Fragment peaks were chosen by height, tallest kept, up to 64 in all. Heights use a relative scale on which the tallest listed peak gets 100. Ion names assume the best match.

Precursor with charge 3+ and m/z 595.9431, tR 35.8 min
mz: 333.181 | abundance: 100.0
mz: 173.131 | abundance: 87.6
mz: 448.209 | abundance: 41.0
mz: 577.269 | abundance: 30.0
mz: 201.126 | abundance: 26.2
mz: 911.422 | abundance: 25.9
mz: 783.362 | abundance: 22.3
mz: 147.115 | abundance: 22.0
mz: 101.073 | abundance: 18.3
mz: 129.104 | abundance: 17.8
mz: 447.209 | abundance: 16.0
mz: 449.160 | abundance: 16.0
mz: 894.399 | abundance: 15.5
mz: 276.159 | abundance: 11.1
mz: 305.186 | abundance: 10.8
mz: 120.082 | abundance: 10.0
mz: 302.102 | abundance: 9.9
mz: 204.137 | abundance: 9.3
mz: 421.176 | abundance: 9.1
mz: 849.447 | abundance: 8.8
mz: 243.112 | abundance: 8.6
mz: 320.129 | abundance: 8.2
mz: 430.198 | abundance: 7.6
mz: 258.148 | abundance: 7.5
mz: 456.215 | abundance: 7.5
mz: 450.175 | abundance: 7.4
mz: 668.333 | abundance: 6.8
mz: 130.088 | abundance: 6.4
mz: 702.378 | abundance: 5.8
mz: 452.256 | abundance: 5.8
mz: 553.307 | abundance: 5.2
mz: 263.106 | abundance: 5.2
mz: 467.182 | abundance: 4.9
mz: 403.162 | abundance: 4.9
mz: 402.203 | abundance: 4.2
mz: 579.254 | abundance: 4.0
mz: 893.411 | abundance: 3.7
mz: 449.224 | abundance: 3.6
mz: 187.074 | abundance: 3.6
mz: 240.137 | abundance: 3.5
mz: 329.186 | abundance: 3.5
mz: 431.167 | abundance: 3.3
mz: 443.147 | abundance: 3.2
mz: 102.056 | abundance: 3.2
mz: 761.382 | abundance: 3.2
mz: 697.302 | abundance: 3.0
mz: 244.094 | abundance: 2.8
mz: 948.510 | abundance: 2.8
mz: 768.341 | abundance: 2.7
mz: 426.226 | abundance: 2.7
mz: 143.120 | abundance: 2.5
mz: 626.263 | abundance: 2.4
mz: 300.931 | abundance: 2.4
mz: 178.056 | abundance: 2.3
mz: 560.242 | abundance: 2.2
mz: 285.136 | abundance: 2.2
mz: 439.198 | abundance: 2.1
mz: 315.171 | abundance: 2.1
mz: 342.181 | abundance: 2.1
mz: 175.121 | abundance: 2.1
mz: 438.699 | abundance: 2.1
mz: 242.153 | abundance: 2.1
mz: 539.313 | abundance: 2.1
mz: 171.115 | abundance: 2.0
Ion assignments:
147.12: y1 +K
761.38: y7
285.14: b2 +HF
626.26: b5 +PDE
697.30: b6 +A
768.34: b7 +A
129.10: y1-H2O
130.09: y1-NH3
893.41: precursor^2+
101.07: immonium Q
102.06: immonium E
120.08: immonium F
Top candidate: HFPDEAAEQEDEGAIK (prob. 0.90)
Elemental formula: C76H112N20O30
Error: +12.4 ppm
Bonds covered: 6 of 15
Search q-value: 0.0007
Residues whose order the peaks leave open: H1-F2, P3-E5, E8-Q9, E10-I15
Likely interfering peptide: GGQVFYLHNR [z=2] - y1 175.12, b3 243.11, b4 342.18, y3 426.23, y4 539.31, y5 702.38, y6 849.45, y7 948.51

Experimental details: The sample: material: bacterial cells; medium: meat simulation medium; time: exponential growth phase. Digestion of the proteins employed trypsin. Instrument: Q Exactive HF-X, HCD.